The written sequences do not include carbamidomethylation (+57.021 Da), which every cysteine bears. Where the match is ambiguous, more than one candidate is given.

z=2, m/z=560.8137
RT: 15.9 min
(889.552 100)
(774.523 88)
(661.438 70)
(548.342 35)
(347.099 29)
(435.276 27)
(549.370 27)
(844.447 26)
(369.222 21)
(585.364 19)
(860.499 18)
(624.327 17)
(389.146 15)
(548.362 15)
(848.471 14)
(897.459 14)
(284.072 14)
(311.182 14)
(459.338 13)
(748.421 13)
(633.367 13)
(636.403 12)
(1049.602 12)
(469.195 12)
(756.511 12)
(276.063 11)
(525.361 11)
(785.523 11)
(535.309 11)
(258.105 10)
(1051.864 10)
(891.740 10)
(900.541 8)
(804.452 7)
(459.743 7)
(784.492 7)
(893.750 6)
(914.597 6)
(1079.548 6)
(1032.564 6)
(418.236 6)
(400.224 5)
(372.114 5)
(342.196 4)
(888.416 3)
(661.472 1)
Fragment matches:
435.276  y3+ +FLR
548.362  y4+ +L
661.438  y5+ +L
774.523  y6+ +L
889.552  y7+ +D
347.099  b3+ +ACD
1032.564  y8-NH3+
276.063  int. CD
389.146  int. CDL
Assignment: ACDLLLFLR, probability 0.99
PTMs: only the fixed ones | Monoisotopic mass: 1119.6111 Da | Precursor mass error: +1.6 ppm | Backbone bonds with an ion: 5 of 8 | Protein match: Integrator complex assembly factor BRAT1 (Brat1, Q8C3R1) | Protein's organism: Mus musculus | Observed mass: 1119.613 Da | Order taken from the database: A1-C2, F7-R9

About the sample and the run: Organism of origin: Mus musculus. Sample conditions: material: sperm; genotype: wild type; extract: urea lysate, trypsin digest. The protein sample was treated with trypsin for digestion. The peptides were measured on timsTOF Pro.